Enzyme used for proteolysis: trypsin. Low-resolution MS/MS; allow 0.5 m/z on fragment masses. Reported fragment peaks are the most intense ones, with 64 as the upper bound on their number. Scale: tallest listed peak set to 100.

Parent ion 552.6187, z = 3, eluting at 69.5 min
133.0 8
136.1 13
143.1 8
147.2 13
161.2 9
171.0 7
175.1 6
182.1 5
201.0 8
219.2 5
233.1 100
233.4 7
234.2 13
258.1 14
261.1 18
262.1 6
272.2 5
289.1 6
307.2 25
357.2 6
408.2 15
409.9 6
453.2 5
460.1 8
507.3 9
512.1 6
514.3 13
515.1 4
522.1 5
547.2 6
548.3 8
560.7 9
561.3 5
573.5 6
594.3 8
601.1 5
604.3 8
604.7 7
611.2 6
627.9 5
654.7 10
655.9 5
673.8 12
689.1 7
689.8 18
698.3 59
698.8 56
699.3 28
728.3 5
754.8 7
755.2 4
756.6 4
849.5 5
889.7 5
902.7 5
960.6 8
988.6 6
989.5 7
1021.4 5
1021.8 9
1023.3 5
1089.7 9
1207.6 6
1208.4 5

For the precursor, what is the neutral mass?
The m/z less the proton mass (1.00728), all multiplied by 3, is 1654.834 Da.

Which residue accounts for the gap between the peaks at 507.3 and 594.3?
Taking the difference yields 87.0, in agreement with serine (S), residue mass 87.0.

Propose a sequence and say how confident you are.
{"FLSTSVGDRVSVTC[Carbamidomethyl]K": "confident"}

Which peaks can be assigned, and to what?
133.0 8 n/a
136.1 13 n/a
143.1 8 n/a
147.2 13 y1
161.2 9 n/a
171.0 7 n/a
175.1 6 n/a
182.1 5 n/a
201.0 8 n/a
219.2 5 n/a
233.1 100 a2
233.4 7 n/a
234.2 13 n/a
258.1 14 n/a
261.1 18 b2
262.1 6 n/a
272.2 5 n/a
289.1 6 n/a
307.2 25 y2
357.2 6 n/a
408.2 15 y3
409.9 6 n/a
453.2 5 n/a
460.1 8 n/a
507.3 9 y4
512.1 6 n/a
514.3 13 n/a
515.1 4 n/a
522.1 5 n/a
547.2 6 n/a
548.3 8 n/a
560.7 9 y10++
561.3 5 n/a
573.5 6 n/a
594.3 8 y5
601.1 5 n/a
604.3 8 y11++
604.7 7 n/a
611.2 6 n/a
627.9 5 n/a
654.7 10 y12++
655.9 5 n/a
673.8 12 n/a
689.1 7 n/a
689.8 18 n/a
698.3 59 y13++
698.8 56 n/a
699.3 28 n/a
728.3 5 n/a
754.8 7 n/a
755.2 4 n/a
756.6 4 n/a
849.5 5 y7
889.7 5 n/a
902.7 5 n/a
960.6 8 n/a
988.6 6 n/a
989.5 7 n/a
1021.4 5 n/a
1021.8 9 n/a
1023.3 5 n/a
1089.7 9 n/a
1207.6 6 y11
1208.4 5 n/a

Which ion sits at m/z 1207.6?
The peak at m/z 1207.6 is assigned to y11, which represents the last 11 residues (SVGDRVSVTCK), charge 1+.

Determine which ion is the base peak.
The peak at m/z 233.1 is the ion a2, which here means the first 2 residues (FL), charge 1+, minus CO.

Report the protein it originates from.
Ig kappa chain V region Mem5 (P84750), residues 10 to 24.

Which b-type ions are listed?
b2.